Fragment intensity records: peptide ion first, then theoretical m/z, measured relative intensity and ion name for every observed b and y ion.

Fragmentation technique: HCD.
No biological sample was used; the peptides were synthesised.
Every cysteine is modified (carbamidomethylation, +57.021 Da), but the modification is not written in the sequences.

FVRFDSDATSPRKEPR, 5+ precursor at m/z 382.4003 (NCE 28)
'136.589': 2 <y2²⁺>
'175.119': 8 <y1>
'202.126': 2 <b3²⁺>
'247.144': 5 <b2>
'261.493': 6 <y6³⁺>
'272.172': 77 <y2>
'290.503': 4 <y7³⁺>
'324.186': 3 <y8³⁺>
'333.174': 5 <b5²⁺>
'343.209': 2 <y5²⁺>
'347.865': 2 <y9³⁺>
'376.690': 4 <b6²⁺>
'386.207': 2 <y10³⁺>
'391.735': 100 <y6²⁺>
'401.214': 2 <y3>
'403.245': 6 <b3>
'434.203': 23 <b7²⁺>
'435.251': 95 <y7²⁺>
'469.722': 2 <b8²⁺>
'485.775': 74 <y8²⁺>
'521.294': 36 <y9²⁺>
'529.309': 4 <y4>
'550.314': 2 <b4>
'554.617': 2 <y14³⁺>
'578.807': 14 <y10²⁺>
'665.341': 6 <b5>
'752.373': 4 <b6>
'753.371': 2 <y13²⁺>
'867.400': 18 <b7>
'938.437': 4 <b8>

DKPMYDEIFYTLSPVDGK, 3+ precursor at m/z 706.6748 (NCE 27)
'147.113': 11 <y1>
'204.134': 19 <y2>
'244.129': 14 <b2>
'319.161': 21 <y3>
'490.258': 10 <y9²⁺>
'515.282': 100 <y5>
'602.314': 89 <y6>
'702.313': 16 <b11²⁺>
'715.398': 47 <y7>
'750.313': 9 <b6>
'802.371': 6 <b13²⁺>
'816.446': 72 <y8>
'879.355': 34 <b7>
'979.509': 44 <y9>
'992.439': 64 <b8>
'1126.578': 15 <y10>
'1139.508': 46 <b9>
'1302.571': 11 <b10>
'1403.619': 9 <b11>

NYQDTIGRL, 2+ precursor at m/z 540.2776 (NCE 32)
'278.114': 15 <b2>
'288.203': 5 <y2>
'345.224': 31 <y3>
'401.725': 1 <y7²⁺>
'406.172': 10 <b3>
'458.309': 17 <y4>
'483.256': 2 <y8²⁺>
'559.356': 41 <y5>
'674.383': 77 <y6>
'802.442': 100 <y7>
'965.505': 3 <y8>

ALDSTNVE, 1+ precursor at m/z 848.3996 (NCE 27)
'185.128': 9 <b2>
'247.129': 6 <y2>
'300.155': 20 <b3>
'361.172': 9 <y3>
'387.187': 12 <b4>
'462.219': 10 <y4>
'488.235': 13 <b5>
'549.251': 10 <y5>
'602.278': 31 <b6>
'701.346': 100 <b7>

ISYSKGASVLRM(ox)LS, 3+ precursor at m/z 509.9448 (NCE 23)
'106.050': 5 <y1>
'201.123': 20 <b2>
'318.181': 3 <y5²⁺>
'367.715': 1 <y6²⁺>
'447.240': 1 <b9²⁺>
'475.260': 3 <y9²⁺>
'522.270': 5 <y4>
'539.308': 2 <y10²⁺>
'582.824': 8 <y11²⁺>
'635.354': 10 <y5>
'655.350': 11 <b12²⁺>
'664.356': 70 <y12²⁺>
'707.872': 100 <y13²⁺>
'711.892': 9 <b13²⁺>
'734.423': 1 <y6>
'794.404': 2 <b8>
'821.455': 1 <y7>
'893.473': 2 <b9>
'949.514': 2 <y9>

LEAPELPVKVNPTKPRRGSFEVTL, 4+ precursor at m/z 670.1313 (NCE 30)
'132.102': 18 <y1>
'233.150': 8 <y2>
'243.134': 96 <b2>
'314.171': 16 <b3>
'411.224': 11 <b4>
'506.296': 12 <b14³⁺>
'540.266': 3 <b5>
'581.322': 3 <y10²⁺>
'608.329': 2 <y5>
'610.351': 5 <y16³⁺>
'653.350': 2 <b6>
'675.725': 32 <y18³⁺>
'713.420': 28 <y19³⁺>
'744.420': 8 <y13²⁺>
'750.403': 4 <b7>
'756.434': 10 <y20³⁺>
'788.785': 87 <y21³⁺>
'801.442': 10 <y14²⁺>
'807.467': 4 <b15²⁺>
'812.464': 100 <y22³⁺>
'849.472': 10 <b8>
'850.976': 9 <y15²⁺>
'855.478': 25 <y23³⁺>
'915.023': 9 <y16²⁺>
'964.557': 6 <y17²⁺>
'1013.084': 74 <y18²⁺>
'1069.626': 9 <y19²⁺>
'1134.147': 6 <y20²⁺>
'1182.674': 3 <y21²⁺>

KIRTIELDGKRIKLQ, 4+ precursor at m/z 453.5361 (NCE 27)
'147.076': 31 <y1>
'421.782': 62 <y7²⁺>
'438.270': 15 <y11³⁺>
'479.296': 15 <y8²⁺>
'485.290': 15 <b8²⁺>
'523.986': 23 <y13³⁺>
'535.838': 23 <y9²⁺>
'555.689': 15 <b14³⁺>
'561.681': 100 <y14³⁺>
'600.359': 15 <y10²⁺>

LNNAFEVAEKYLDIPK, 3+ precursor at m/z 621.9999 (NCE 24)
'228.134': 61 <b2>
'244.166': 13 <y2>
'342.177': 13 <b3>
'357.250': 17 <y3>
'413.214': 13 <b4>
'538.803': 4 <y9²⁺>
'588.337': 9 <y10²⁺>
'652.858': 13 <y11²⁺>
'726.393': 61 <y12²⁺>
'754.375': 4 <b13²⁺>
'761.911': 30 <y13²⁺>
'818.933': 100 <y14²⁺>
'875.954': 48 <y15²⁺>

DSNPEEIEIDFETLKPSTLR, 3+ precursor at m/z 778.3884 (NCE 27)
'175.119': 3 <y1>
'203.066': 6 <b2>
'317.109': 7 <b3>
'414.162': 2 <b4>
'458.285': 2 <y8²⁺>
'543.205': 2 <b5>
'573.336': 24 <y5>
'596.340': 7 <y10²⁺>
'653.854': 8 <y11²⁺>
'672.247': 3 <b6>
'701.430': 7 <y6>
'710.396': 11 <y12²⁺>
'774.917': 32 <y13²⁺>
'785.331': 2 <b7>
'814.515': 2 <y7>
'831.459': 30 <y14²⁺>
'895.980': 30 <y15²⁺>
'915.562': 5 <y8>
'960.502': 17 <y16²⁺>
'1009.028': 100 <y17²⁺>
'1044.605': 3 <y9>
'1066.050': 5 <y18²⁺>
'1191.673': 4 <y10>
'1306.700': 7 <y11>
'1419.784': 3 <y12>
'1548.827': 2 <y13>

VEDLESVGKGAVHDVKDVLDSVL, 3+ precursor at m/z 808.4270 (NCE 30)
'132.102': 31 <y1>
'229.118': 95 <b2>
'231.170': 32 <y2>
'318.202': 3 <y3>
'344.145': 100 <b3>
'433.229': 1 <y4>
'457.229': 17 <b4>
'546.313': 1 <y5>
'586.272': 16 <b5>
'620.333': 2 <y11²⁺>
'661.341': 9 <b13²⁺>
'673.304': 8 <b6>
'718.854': 14 <b14²⁺>
'733.896': 1 <y14²⁺>
'768.389': 13 <b15²⁺>
'772.372': 6 <b7>
'826.454': 8 <y16²⁺>
'829.394': 2 <b8>
'832.436': 7 <b16²⁺>
'875.989': 4 <y17²⁺>
'888.504': 3 <y8>
'889.950': 23 <b17²⁺>
'919.505': 14 <y18²⁺>
'939.484': 32 <b18²⁺>
'957.489': 5 <b9>
'984.026': 18 <y19²⁺>
'996.026': 19 <b19²⁺>
'1014.510': 4 <b10>
'1053.539': 19 <b20²⁺>
'1085.547': 8 <b11>
'1097.055': 36 <b21²⁺>
'1098.081': 38 <y21²⁺>
'1102.599': 4 <y10>
'1146.589': 9 <b22²⁺>
'1162.603': 4 <y22²⁺>
'1184.616': 9 <b12>
'1239.658': 4 <y11>
'1321.675': 4 <b13>
'1436.702': 5 <b14>
'1535.770': 4 <b15>

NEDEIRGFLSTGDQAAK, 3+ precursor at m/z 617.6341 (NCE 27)
'147.113': 12 <y1>
'218.150': 4 <y2>
'244.093': 18 <b2>
'289.187': 2 <y3>
'345.674': 4 <y7²⁺>
'359.120': 3 <b3>
'389.190': 4 <y8²⁺>
'407.688': 2 <b7²⁺>
'417.246': 7 <y4>
'481.222': 4 <b8²⁺>
'532.273': 4 <y5>
'589.294': 24 <y6>
'601.246': 2 <b5>
'625.828': 8 <y12²⁺>
'682.370': 17 <y13²⁺>
'690.342': 15 <y7>
'746.891': 24 <y14²⁺>
'777.374': 35 <y8>
'804.405': 100 <y15²⁺>
'814.369': 5 <b7>
'868.926': 14 <y16²⁺>
'890.458': 8 <y9>
'961.437': 10 <b8>
'1074.521': 5 <b9>

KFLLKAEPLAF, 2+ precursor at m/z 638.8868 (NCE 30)
'166.086': 91 <y1>
'237.123': 78 <y2>
'276.171': 22 <b2>
'350.207': 4 <y3>
'389.255': 21 <b3>
'415.760': 9 <b7²⁺>
'447.260': 48 <y4>
'464.287': 22 <b8²⁺>
'502.339': 39 <b4>
'520.829': 66 <b9²⁺>
'556.347': 100 <b10²⁺>
'576.303': 5 <y5>
'630.434': 10 <b5>
'647.340': 1 <y6>
'701.471': 14 <b6>
'775.435': 18 <y7>
'830.513': 49 <b7>
'888.519': 22 <y8>
'927.566': 6 <b8>
'1001.603': 36 <y9>
'1040.650': 39 <b9>
'1111.687': 19 <b10>
'1148.671': 26 <y10>

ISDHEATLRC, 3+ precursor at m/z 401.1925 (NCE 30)
'179.048': 17 <y1>
'201.123': 6 <b2>
'335.150': 22 <y2>
'443.714': 78 <y7²⁺>
'448.234': 36 <y3>
'501.227': 14 <y8²⁺>
'544.743': 100 <y9²⁺>
'549.281': 42 <y4>
'582.252': 3 <b5>
'620.318': 81 <y5>
'749.361': 70 <y6>
'886.420': 6 <y7>